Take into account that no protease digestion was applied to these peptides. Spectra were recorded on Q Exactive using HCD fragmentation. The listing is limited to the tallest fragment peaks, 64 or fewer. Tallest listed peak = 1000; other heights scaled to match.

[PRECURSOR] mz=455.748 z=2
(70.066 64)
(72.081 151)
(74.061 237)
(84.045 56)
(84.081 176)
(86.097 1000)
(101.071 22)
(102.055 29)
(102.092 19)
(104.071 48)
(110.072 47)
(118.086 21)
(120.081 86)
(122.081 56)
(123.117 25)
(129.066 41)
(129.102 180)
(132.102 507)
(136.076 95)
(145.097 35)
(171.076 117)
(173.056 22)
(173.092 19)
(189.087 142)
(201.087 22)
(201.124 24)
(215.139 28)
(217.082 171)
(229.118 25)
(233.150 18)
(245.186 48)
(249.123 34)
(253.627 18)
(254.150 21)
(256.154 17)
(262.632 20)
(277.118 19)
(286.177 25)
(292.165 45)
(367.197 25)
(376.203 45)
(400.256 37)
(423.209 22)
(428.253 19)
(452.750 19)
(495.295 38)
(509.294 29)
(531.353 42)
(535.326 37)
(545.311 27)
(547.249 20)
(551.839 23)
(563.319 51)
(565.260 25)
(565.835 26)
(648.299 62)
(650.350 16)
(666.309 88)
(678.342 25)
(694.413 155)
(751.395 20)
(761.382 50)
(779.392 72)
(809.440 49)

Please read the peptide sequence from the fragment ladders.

The precursor at m/z 455.748 with charge 2+ has a neutral mass of 909.481 Da.

Starting from water plus a proton (19.018), the y series reads from the C-terminus:
y1 132.102: +113.084 = L/I
y2 245.186: +113.084 = L/I
y? 531.353: +286.167 = a gap, not read here
y? 694.413: +163.060 = Y
y? 809.440: +115.027 = D
Final y -> MH+: 101.05 = T

b ladder as read from the N-terminus, with a proton (1.007) as the base:
b2 217.082: +216.075 = a gap, perhaps C + L/I, or D + T, or E + S
b? 565.260: +348.178 = a gap, not read here
b? 666.309: +101.049 = T
b? 779.392: +113.083 = L/I
Final b -> MH+ less water: 113.09 = L/I

Between the cleavages of b 565.260 and y 531.353, by the precursor mass: 185.12 = a gap, perhaps G + K

Partial sequence: TDY<gap 185.12>TLL. I and L are not distinguished.

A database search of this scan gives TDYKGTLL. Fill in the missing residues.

185.12 = KG (calculated 185.116)
The peptide's calculated mass is 909.481 Da.

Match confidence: almost certain, 99%
Labelled peaks: a1 = 74.061 | imm K-NH3 = 84.081 | imm L/I = 86.097 | y1 = 132.102 | imm Y = 136.076 | a2 = 189.087 | internal TL = 215.139 | b2 = 217.082 | y2 = 245.186 | internal YK = 292.165 | internal KGTL = 400.256 | y5 = 531.353 | b5-H2O = 547.249 | b5 = 565.260 | b6-H2O = 648.299 | b6 = 666.309 | y6 = 694.413 | a7 = 751.395 | b7-H2O = 761.382 | b7 = 779.392 | y7 = 809.440